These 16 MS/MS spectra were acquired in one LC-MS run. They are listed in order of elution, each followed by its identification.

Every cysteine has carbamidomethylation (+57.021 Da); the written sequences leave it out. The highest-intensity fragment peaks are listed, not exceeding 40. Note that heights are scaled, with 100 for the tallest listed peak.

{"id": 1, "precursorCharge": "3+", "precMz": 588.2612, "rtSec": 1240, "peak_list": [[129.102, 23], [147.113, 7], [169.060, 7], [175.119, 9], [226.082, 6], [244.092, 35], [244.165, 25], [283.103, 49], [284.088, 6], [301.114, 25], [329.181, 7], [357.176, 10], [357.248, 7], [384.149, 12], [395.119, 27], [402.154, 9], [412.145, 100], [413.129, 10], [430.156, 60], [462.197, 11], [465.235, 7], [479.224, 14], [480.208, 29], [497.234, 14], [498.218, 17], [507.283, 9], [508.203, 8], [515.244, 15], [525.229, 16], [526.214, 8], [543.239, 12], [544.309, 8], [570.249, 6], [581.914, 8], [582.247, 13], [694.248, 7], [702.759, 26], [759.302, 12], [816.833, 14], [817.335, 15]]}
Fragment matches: 147.113 -> y1 +K, 244.165 -> y2 +P, 357.248 -> y3 +L, 465.235 -> y8++, 816.833 -> y15++, 702.759 -> b13++, 759.302 -> b14++ +L, 129.102 -> y1-H2O, 694.248 -> b13-NH3++, 581.914 -> prec-NH3+++, 582.247 -> prec-NH3+++ M+1, 817.335 -> y15++ M+1
Best candidate: KGDDGDEDGDREDLPK picked at isotope +2 85%; else something else 15%
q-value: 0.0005

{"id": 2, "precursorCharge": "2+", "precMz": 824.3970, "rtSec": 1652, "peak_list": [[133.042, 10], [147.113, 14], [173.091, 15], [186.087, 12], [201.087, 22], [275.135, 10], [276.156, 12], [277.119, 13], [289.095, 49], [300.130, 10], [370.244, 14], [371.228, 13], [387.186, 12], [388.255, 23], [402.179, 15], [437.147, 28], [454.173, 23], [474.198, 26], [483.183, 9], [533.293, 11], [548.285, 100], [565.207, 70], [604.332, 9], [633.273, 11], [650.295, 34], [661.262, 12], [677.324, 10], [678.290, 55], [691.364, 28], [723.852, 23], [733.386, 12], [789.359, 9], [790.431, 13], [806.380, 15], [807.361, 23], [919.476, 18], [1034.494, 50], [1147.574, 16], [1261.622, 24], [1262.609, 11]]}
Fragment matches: 147.113 -> y1 +K, 276.156 -> y2 +E, 533.293 -> y4 +KE, 604.332 -> y5 +A, 691.364 -> y6 +S, 790.431 -> y7 +V, 919.476 -> y8 +E, 1034.494 -> y9 +D, 1147.574 -> y10 +I, 1261.622 -> y11 +N, 723.852 -> y13++ +GQ, 201.087 -> b2 +AE, 387.186 -> y3-H2O, 483.183 -> b5-NH3, 677.324 -> b13-H2O++, 173.091 -> a2, 300.130 -> int GQN
Best candidate: AEGQNIDEVSAKEEK picked at isotope +1 99%
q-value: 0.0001

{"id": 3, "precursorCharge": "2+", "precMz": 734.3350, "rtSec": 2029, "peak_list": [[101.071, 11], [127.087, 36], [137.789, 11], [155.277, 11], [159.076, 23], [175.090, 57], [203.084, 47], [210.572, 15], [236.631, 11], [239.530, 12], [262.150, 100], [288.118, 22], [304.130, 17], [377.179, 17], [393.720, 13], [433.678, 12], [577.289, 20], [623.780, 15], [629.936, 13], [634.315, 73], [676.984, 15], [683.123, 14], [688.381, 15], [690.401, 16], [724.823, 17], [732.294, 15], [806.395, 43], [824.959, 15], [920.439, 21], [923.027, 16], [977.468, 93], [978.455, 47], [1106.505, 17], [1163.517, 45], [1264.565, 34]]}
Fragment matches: 262.150 -> y2 +SR, 377.179 -> y3 +D, 577.289 -> y5 +SL, 634.315 -> y6 +G, 806.395 -> y8 +AT, 920.439 -> y9 +N, 977.468 -> y10 +G, 1106.505 -> y11 +E, 1163.517 -> y12 +G, 1264.565 -> y13 +T, 203.084 -> b2 +AM, 304.130 -> b3 +T, 732.294 -> b8, 623.780 -> y13-H2O++, 175.090 -> a2, 724.823 -> prec-H2O++, 159.076 -> int TG, 288.118 -> int TGE
Best candidate: AMTGEGNATGSLDSR picked at isotope +1 99%
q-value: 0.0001
Source protein: Tubulin gamma chain (AXG93_3891s1020, A0A176WLS3)

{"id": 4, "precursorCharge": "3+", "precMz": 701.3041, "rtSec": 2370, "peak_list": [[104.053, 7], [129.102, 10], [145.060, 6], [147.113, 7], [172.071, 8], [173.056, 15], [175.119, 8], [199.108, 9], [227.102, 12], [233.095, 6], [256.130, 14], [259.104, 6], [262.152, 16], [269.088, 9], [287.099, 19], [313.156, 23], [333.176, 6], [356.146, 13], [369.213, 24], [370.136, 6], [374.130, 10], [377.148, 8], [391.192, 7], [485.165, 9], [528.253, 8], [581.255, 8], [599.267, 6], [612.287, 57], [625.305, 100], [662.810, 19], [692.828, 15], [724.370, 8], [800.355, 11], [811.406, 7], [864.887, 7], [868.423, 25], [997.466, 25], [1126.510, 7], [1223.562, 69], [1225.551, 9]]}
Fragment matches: 175.119 -> y1 +R, 262.152 -> y2 +S, 391.192 -> y3 +E, 528.253 -> y4 +H, 625.305 -> y5 +P, 313.156 -> y5++, 724.370 -> y6 +V, 811.406 -> y7 +S, 868.423 -> y8 +G, 997.466 -> y9 +E, 1126.510 -> y10 +E, 1223.562 -> y11 +P, 612.287 -> y11++, 662.810 -> y12++ +T, 800.355 -> y15++ +GSM, 173.056 -> b2 +DG, 287.099 -> b3 +N, 374.130 -> b4 +S, 269.088 -> b3-H2O, 485.165 -> b6-NH3, 145.060 -> a2, 259.104 -> a3, 172.071 -> int GN, 199.108 -> int TP, 227.102 -> int PE, 233.095 -> int MT, 356.146 -> int PEE, 377.148 -> int GSMT, 599.267 -> int PEEGSV, 104.053 -> immonium M
Best candidate: DGNSGAGSMTPEEGSVPHESR picked at isotope +1 99%
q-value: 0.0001
Source protein: MLO-like protein (MLO, A0AAF6BDU1)

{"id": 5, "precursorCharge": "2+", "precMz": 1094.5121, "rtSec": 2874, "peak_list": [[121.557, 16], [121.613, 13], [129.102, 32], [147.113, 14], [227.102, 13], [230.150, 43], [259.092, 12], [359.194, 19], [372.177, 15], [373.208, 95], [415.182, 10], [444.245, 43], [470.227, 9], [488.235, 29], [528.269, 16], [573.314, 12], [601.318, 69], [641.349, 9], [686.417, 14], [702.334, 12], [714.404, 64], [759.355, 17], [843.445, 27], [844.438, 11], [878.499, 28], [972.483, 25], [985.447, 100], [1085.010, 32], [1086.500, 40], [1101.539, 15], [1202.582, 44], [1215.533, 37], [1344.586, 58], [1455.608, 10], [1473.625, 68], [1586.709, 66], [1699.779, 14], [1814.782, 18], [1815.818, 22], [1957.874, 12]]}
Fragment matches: 147.113 -> y1 +K, 373.208 -> y3 +PE, 444.245 -> y4 +A, 702.334 -> y6 +EE, 759.355 -> y7 +G, 985.447 -> y9 +PE, 1086.500 -> y10 +T, 1215.533 -> y11 +E, 1344.586 -> y12 +E, 1473.625 -> y13 +E, 1586.709 -> y14 +I, 1699.779 -> y15 +I, 1957.874 -> y17 +EE, 230.150 -> b2 +TK, 359.194 -> b3 +E, 488.235 -> b4 +E, 601.318 -> b5 +I, 714.404 -> b6 +I, 843.445 -> b7 +E, 972.483 -> b8 +E, 1101.539 -> b9 +E, 1202.582 -> b10 +T, 129.102 -> y1-H2O, 1455.608 -> y13-H2O, 470.227 -> b4-H2O, 1085.010 -> prec-H2O++, 227.102 -> int PE, 259.092 -> int EE, 372.177 -> int EEI
Best candidate: TKEEIIEEETPEGEEAPEK picked at isotope +1 99%
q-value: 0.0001

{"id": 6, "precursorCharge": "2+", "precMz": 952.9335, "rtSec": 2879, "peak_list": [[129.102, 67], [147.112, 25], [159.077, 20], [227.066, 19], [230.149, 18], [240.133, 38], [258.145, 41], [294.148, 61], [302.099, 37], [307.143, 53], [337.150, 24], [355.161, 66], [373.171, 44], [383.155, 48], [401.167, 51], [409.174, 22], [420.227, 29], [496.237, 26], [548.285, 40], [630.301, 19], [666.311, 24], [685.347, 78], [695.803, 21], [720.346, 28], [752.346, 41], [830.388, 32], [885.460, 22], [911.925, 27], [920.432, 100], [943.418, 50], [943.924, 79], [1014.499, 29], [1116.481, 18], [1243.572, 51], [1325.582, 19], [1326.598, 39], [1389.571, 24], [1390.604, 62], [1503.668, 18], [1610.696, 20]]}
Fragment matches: 147.112 -> y1 +K, 294.148 -> y2 +M(ox), 409.174 -> y3 +D, 666.311 -> y6 +ASV, 1116.481 -> y10, 1389.571 -> y13 +DAS, 159.077 -> b2 +SA, 258.145 -> b3 +V, 630.301 -> b6 +EKD, 1610.696 -> b16, 129.102 -> y1-H2O, 1325.582 -> y13-CH4SO, 240.133 -> b3-H2O, 230.149 -> a3, 920.432 -> prec-CH4SO++, 943.418 -> prec-H2O++, 943.924 -> prec-NH3++, 355.161 -> int EKD-H2O, 373.171 -> int EKD
Best candidate: SAVEKDASSFTDASVDM(ox)K picked at isotope +1 99%
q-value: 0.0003
Source protein: LysM domain-containing protein (AXG93_3265s1020, A0A176VM98)
Likely also present: EDGVIM(ox)NDETVHQLCK/2 at m/z 952.43, with 302.099 -> b3, 307.143 -> y2, 401.167 -> b4, 420.227 -> y3, 548.285 -> y4, 685.347 -> y5, 885.460 -> y7, 1014.499 -> y8, 1243.572 -> y10, 1390.604 -> y11

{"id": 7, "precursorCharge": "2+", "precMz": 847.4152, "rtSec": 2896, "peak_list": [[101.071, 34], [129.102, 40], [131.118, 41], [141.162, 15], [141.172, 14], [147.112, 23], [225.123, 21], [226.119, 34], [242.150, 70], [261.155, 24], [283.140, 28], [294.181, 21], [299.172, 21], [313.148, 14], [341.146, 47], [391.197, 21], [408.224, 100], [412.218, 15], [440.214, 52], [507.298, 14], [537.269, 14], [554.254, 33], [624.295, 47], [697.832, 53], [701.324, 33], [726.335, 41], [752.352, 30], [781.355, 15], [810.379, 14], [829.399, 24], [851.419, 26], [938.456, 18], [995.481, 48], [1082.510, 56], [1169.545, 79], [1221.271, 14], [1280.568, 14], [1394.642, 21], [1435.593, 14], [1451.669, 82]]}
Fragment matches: 147.112 -> y1 +K, 261.155 -> y2 +N, 408.224 -> y3 +F, 537.269 -> y4 +E, 624.295 -> y5 +S, 752.352 -> y6 +Q, 851.419 -> y7 +V, 938.456 -> y8 +S, 995.481 -> y9 +G, 1082.510 -> y10 +S, 1169.545 -> y11 +S, 1394.642 -> y13 +PQ, 697.832 -> y13++, 1451.669 -> y14 +G, 726.335 -> y14++, 242.150 -> b2 +LQ, 299.172 -> b3 +G, 129.102 -> y1-H2O, 391.197 -> y3-NH3, 1280.568 -> y12-NH3, 781.355 -> y15-H2O++, 225.123 -> b2-NH3, 226.119 -> int PQ, 283.140 -> int QGP, 313.148 -> int PQS, 101.071 -> immonium Q
Best candidate: LQGPQSSGSVQSEFNK picked at isotope +1 99%
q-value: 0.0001

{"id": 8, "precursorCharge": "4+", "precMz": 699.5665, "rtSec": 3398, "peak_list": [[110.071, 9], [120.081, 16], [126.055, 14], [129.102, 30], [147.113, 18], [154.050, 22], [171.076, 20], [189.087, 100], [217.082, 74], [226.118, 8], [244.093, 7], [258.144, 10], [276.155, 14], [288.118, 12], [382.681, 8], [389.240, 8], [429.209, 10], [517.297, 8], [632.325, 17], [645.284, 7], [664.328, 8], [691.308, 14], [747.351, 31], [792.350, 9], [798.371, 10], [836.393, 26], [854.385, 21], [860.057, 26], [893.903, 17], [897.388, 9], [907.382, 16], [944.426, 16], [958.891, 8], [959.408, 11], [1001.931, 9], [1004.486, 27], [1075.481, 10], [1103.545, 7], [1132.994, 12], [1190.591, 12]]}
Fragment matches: 147.113 -> y1 +K, 276.155 -> y2 +E, 389.240 -> y3 +I, 517.297 -> y4 +Q, 632.325 -> y5 +D, 747.351 -> y6 +D, 1004.486 -> y9 +GSL, 1103.545 -> y10 +V, 1190.591 -> y11 +S, 664.328 -> y12++ +H, 836.393 -> y15++ +SQE, 893.903 -> y16++ +D, 944.426 -> y17++ +T, 1075.481 -> y19++ +FD, 1132.994 -> y20++ +D, 860.057 -> y23+++ +ANK, 217.082 -> b2 +SE, 288.118 -> b3 +A, 645.284 -> b6 +NKD, 792.350 -> b7 +F, 907.382 -> b8 +D, 129.102 -> y1-H2O, 258.144 -> y2-H2O, 958.891 -> b18-H2O++, 189.087 -> a2, 244.093 -> int DQ, 429.209 -> int ANKD, 110.071 -> immonium H, 120.081 -> immonium F
Best candidate: SEANKDFDTDSQEHSVGSLDDQIEK picked at isotope +1 99%
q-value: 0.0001

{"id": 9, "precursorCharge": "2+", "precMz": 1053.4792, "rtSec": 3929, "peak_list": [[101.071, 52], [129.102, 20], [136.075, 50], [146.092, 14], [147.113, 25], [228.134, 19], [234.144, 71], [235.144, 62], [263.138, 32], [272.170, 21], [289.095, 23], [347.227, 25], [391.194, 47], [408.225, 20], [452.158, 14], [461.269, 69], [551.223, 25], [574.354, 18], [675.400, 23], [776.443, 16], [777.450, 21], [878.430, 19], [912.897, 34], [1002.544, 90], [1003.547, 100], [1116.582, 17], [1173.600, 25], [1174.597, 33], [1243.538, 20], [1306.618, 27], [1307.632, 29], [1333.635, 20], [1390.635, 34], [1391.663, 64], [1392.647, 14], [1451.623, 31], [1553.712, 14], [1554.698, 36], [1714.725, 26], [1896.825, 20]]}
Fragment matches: 147.113 -> y1 +K, 234.144 -> y2 +S, 347.227 -> y3 +I, 461.269 -> y4 +N, 574.354 -> y5 +I, 675.400 -> y6 +T, 776.443 -> y7 +T, 1002.544 -> y9 +PE, 1116.582 -> y10 +N, 1173.600 -> y11 +G, 1333.635 -> y12 +C, 1553.712 -> y14 +YG, 263.138 -> b2 +YV, 391.194 -> b3 +Q, 551.223 -> b4 +C, 129.102 -> y1-H2O, 912.897 -> y16-NH3++, 235.144 -> a2, 228.134 -> int VQ, 289.095 -> int QC, 452.158 -> int QCY, 101.071 -> immonium Q, 136.075 -> immonium Y, 777.450 -> y7 M+1, 1003.547 -> y9 M+1, 1174.597 -> y11 M+1
Best candidate: YVQCYGCGNPETTINISK picked at isotope +2 99%
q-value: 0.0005
Source protein: W2 domain-containing protein (AXG93_685s1060, A0A176WF14)

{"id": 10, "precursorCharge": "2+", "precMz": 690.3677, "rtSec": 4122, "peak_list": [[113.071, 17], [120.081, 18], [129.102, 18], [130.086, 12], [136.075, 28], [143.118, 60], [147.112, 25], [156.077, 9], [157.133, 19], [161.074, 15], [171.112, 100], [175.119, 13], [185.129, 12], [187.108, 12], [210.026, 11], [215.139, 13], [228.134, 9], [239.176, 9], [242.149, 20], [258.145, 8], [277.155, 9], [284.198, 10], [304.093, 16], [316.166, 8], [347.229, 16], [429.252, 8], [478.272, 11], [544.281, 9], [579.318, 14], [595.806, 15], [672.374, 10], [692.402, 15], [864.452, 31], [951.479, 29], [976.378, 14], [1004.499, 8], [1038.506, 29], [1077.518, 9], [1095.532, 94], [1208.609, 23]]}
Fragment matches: 147.112 -> y1 +K, 347.229 -> y3 +TV, 478.272 -> y4 +M, 579.318 -> y5 +T, 692.402 -> y6 +L, 864.452 -> y8 +GD, 951.479 -> y9 +S, 1038.506 -> y10 +S, 1095.532 -> y11 +G, 1208.609 -> y12 +L, 171.112 -> b2 +VA, 284.198 -> b3 +L, 129.102 -> y1-H2O, 130.086 -> y1-NH3, 1077.518 -> y11-H2O, 595.806 -> y12-H2O++, 143.118 -> a2, 157.133 -> int AL-CO, 185.129 -> int AL, 215.139 -> int LT, 242.149 -> int ALG, 258.145 -> int LGS
Best candidate: VALGSSGDLTMTVK picked at isotope +1 99%
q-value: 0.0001

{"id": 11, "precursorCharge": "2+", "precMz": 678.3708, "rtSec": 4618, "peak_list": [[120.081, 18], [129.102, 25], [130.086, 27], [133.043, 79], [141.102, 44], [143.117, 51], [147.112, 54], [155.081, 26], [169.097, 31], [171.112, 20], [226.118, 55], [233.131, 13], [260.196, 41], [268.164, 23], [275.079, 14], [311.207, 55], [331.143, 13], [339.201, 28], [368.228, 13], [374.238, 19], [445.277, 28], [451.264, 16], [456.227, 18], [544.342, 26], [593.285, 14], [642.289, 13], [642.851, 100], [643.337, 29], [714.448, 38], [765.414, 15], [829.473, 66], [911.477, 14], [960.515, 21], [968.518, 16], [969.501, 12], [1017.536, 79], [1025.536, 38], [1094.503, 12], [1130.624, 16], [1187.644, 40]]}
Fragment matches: 147.112 -> y1 +K, 260.196 -> y2 +L, 374.238 -> y3 +N, 445.277 -> y4 +A, 544.342 -> y5 +V, 714.448 -> y7 +AV, 829.473 -> y8 +N(deam), 960.515 -> y9 +M, 1017.536 -> y10 +G, 1130.624 -> y11 +L, 1187.644 -> y12 +G, 642.851 -> y13++ +P, 169.097 -> b2 +AP, 226.118 -> b3 +G, 339.201 -> b4 +L, 642.289 -> b7 +GMN(deam), 129.102 -> y1-H2O, 130.086 -> y1-NH3, 141.102 -> a2, 311.207 -> a4, 143.117 -> int GL-CO, 155.081 -> int PG, 171.112 -> int GL, 268.164 -> int PGL, 456.227 -> int PGLGM
Best candidate: APGLGMN(deam)AVVANLK 99%
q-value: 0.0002
Source protein: Glycine cleavage system P protein (AXG93_1062s1130, A0A176W5Y8)

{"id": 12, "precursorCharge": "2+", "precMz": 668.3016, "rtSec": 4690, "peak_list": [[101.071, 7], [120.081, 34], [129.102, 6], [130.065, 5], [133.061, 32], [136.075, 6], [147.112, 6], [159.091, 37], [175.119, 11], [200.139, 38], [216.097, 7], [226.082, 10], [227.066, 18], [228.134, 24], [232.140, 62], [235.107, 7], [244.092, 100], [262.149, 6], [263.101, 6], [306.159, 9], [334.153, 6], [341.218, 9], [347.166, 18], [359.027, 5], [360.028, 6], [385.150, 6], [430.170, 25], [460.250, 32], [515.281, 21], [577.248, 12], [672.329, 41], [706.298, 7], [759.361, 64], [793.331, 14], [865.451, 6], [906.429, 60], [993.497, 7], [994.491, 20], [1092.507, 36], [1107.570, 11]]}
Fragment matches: 175.119 -> y1 +R, 232.140 -> y2 +G, 347.166 -> y3 +N(deam), 460.250 -> y4 +I, 672.329 -> y6 +PD, 759.361 -> y7 +S, 906.429 -> y8 +F, 1092.507 -> y9 +W, 244.092 -> b2 +DQ, 430.170 -> b3 +W, 226.082 -> b2-H2O, 227.066 -> b2-NH3, 216.097 -> a2, 235.107 -> int FS, 306.159 -> int WF-CO, 334.153 -> int WF, 101.071 -> immonium Q, 120.081 -> immonium F, 159.091 -> immonium W
Best candidate: DQWFSPDIN(deam)GR 99%
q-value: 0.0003

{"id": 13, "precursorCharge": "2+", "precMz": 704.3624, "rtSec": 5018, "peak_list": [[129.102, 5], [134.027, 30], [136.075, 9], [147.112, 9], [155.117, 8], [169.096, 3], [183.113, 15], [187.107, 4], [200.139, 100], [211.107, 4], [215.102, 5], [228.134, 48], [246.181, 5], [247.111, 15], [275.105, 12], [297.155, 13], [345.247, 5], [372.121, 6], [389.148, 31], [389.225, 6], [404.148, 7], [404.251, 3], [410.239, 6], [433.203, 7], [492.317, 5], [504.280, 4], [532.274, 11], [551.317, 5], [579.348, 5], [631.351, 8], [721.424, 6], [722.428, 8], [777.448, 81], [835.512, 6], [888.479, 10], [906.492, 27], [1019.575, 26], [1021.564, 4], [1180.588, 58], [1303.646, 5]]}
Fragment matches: 147.112 -> y1 +K, 246.181 -> y2 +V, 345.247 -> y3 +V, 492.317 -> y4 +F, 579.348 -> y5 +S, 777.448 -> y7 +PT, 389.225 -> y7++, 906.492 -> y8 +E, 1019.575 -> y9 +L, 389.148 -> b3 +N(deam)LC, 129.102 -> y1-H2O, 888.479 -> y8-H2O, 211.107 -> b2-H2O, 372.121 -> b3-NH3, 532.274 -> int PTSFV
Best candidate: N(deam)LCLEPTSFVVK 98%
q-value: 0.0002
Source protein: 33 kDa subunit of oxygen evolving system of photosystem II (AXG93_4295s1910, A0A176WD99)

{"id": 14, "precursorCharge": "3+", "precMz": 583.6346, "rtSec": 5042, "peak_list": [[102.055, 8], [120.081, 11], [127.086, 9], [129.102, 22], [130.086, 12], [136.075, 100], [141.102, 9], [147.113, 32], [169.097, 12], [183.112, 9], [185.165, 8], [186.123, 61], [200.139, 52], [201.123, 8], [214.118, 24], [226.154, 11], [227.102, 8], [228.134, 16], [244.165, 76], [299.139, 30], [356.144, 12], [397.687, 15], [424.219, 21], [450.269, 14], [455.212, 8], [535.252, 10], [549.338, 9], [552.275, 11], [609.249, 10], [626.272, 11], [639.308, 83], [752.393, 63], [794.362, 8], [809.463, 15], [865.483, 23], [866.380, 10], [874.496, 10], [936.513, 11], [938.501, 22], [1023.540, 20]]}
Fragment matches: 147.113 -> y1 +K, 424.219 -> y4 +GGY, 552.275 -> y5 +Q, 639.308 -> y6 +S, 752.393 -> y7 +L, 865.483 -> y8 +L, 936.513 -> y9 +A, 1023.540 -> y10 +S, 214.118 -> b2 +NV, 626.272 -> b6, 129.102 -> y1-H2O, 130.086 -> y1-NH3, 535.252 -> y5-NH3, 609.249 -> b6-NH3, 794.362 -> b8-H2O, 866.380 -> b9-NH3, 186.123 -> a2, 183.112 -> int LS-H2O, 201.123 -> int LS, 227.102 -> int PE, 356.144 -> int PEE, 455.212 -> int PEEV, 102.055 -> immonium E, 136.075 -> immonium Y
Best candidate: NVGPEEVSALLSQGGYK picked at isotope +1 99%
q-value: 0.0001
Source protein: Rhodanese domain-containing protein (AXG93_4689s1200, A0A176WL94)

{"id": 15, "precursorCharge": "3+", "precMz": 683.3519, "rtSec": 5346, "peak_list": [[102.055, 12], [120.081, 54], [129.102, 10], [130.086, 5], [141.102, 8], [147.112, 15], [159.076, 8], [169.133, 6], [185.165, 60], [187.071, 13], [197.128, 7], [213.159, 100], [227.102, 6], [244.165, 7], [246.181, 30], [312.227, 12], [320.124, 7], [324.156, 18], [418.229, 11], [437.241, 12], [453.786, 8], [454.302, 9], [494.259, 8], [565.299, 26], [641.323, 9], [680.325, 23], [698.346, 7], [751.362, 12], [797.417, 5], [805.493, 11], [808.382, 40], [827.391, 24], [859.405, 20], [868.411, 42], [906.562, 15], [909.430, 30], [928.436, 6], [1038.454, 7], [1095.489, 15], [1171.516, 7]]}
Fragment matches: 147.112 -> y1 +K, 246.181 -> y2 +V, 418.229 -> y4 +GD, 565.299 -> y5 +F, 680.325 -> y6 +D, 751.362 -> y7 +A, 808.382 -> y8 +G, 909.430 -> y9 +T, 1095.489 -> y11 +GE, 868.411 -> y17++, 213.159 -> b2 +VI, 312.227 -> b3 +V, 129.102 -> y1-H2O, 130.086 -> y1-NH3, 859.405 -> y17-H2O++, 185.165 -> a2, 159.076 -> int TG, 169.133 -> int VP-CO, 187.071 -> int GE, 197.128 -> int VP, 227.102 -> int PE, 320.124 -> int DFG, 324.156 -> int PPE, 437.241 -> int PPEL, 494.259 -> int PPELG, 641.323 -> int PPELGF, 102.055 -> immonium E, 120.081 -> immonium F
Best candidate: VIVPPELGFGETGADFGDVK picked at isotope +1 99%
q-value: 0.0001
Source protein: peptidylprolyl isomerase (AXG93_339s1000, A0A176WBT0)

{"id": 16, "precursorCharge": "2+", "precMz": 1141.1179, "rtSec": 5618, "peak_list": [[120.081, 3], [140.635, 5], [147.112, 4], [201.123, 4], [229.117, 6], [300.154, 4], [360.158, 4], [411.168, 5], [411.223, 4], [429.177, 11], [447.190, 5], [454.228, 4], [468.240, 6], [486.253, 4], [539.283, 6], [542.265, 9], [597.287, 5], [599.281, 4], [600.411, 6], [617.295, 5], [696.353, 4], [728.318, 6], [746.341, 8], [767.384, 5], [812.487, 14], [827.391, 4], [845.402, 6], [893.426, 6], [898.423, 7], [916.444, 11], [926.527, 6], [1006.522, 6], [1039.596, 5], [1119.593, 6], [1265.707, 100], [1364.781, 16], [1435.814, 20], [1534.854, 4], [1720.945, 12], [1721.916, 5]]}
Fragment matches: 147.112 -> y1 +K, 600.411 -> y5, 812.487 -> y7 +PD, 926.527 -> y8 +N, 1265.707 -> y11 +PEL, 1364.781 -> y12 +V, 1435.814 -> y13 +A, 1720.945 -> y16 +GEV, 229.117 -> b2 +EV, 360.158 -> b3 +M, 447.190 -> b4 +S, 617.295 -> b6 +IG, 746.341 -> b7 +E, 845.402 -> b8 +V, 916.444 -> b9 +A, 429.177 -> b4-H2O, 542.265 -> b5-H2O, 599.281 -> b6-H2O, 728.318 -> b7-H2O, 827.391 -> b8-H2O, 898.423 -> b9-H2O, 201.123 -> a2, 300.154 -> int IGE, 454.228 -> int PELN
Best candidate: EVMSIGEVAVPELNPDQVLIK picked at isotope +1 99%
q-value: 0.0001
Source protein: Enoyl reductase (ER) domain-containing protein (AXG93_4620s1650, A0A176VX20)

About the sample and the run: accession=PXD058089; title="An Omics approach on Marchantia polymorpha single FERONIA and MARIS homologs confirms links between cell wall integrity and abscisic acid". Sample source (organism): Marchantia polymorpha. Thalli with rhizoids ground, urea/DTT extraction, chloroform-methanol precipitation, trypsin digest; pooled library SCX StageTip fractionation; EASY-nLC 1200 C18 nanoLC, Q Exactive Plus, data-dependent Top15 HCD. Sample conditions: run type: fraction series; material: thallus with rhizoids; pooled conditions: Tak-1, Tak-2, Mpfer-1, Mpmri-1; extract: strong cation exchange fractionation; fraction: SCX fraction 5. Proteolysis: trypsin. These are HCD spectra acquired on Q Exactive Plus.